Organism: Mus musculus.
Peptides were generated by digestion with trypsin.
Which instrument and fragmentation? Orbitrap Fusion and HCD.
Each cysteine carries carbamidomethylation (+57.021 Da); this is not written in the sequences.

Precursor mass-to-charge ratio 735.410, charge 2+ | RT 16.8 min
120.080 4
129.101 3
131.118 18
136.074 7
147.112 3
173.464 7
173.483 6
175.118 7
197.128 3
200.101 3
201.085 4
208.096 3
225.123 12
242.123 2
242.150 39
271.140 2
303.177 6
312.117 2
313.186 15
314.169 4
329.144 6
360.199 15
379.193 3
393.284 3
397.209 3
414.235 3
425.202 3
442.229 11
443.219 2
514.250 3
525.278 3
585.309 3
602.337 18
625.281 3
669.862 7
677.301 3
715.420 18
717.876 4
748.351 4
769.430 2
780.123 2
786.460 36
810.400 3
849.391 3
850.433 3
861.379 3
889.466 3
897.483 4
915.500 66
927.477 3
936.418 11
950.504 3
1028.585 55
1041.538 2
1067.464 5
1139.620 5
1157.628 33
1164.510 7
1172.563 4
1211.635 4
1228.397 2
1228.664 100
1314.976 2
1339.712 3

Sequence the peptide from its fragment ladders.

The precursor has m/z 735.410 and charge 2+, which gives a neutral mass of 1468.805 Da.

y series read C-terminus first; origin at water plus a proton (19.018):
y1 175.118: +156.100 = R
y2 303.177: +128.059 = Q
y3 360.199: +57.022 = G
y? 602.337: +242.138 = a mass that would fit E + L/I, or K + N
y? 715.420: +113.083 = L/I
y? 786.460: +71.040 = A
y? 915.500: +129.040 = E
y? 1028.585: +113.085 = L/I
y? 1157.628: +129.043 = E
y? 1228.664: +71.036 = A
Last y -> MH+ (whole peptide): 241.15 = a mass that would fit L/I + Q

b series, reading in from the N-terminus, initial value a proton (1.007):
b2 242.150: +241.143 = a mass that would fit L/I + Q
b3 313.186: +71.036 = A
b4 442.229: +129.043 = E

Result: <241.143>AELEAL<242.138>GQR, incomplete where a mass is shown. L is written for L/I.

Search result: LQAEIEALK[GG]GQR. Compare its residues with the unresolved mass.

241.143: LQ, 241.143 by calculation
242.138: K[GG], 242.138 by calculation
Total: 1468.800 Da calculated, 1468.805 Da from the precursor.

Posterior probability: 99%
Ion assignments:
* 175.118 = y1
* 200.101 = internal-QA
* 201.085 = internal-AE
* 225.123 = b2-NH3
* 242.150 = b2
* 303.177 = y2
* 313.186 = b3
* 314.169 = internal-AEI
* 329.144 = internal-QAE
* 360.199 = y3
* 414.235 = a4
* 425.202 = b4-NH3
* 442.229 = b4
* 585.309 = y4-NH3
* 602.337 = y4
* 669.862 = y11-H2O++
* 715.420 = y5
* 769.430 = y6-NH3
* 786.460 = y6
* 897.483 = y7-H2O
* 915.500 = y7
* 1028.585 = y8
* 1139.620 = y9-H2O
* 1157.628 = y9
* 1211.635 = y10-NH3
* 1228.664 = y10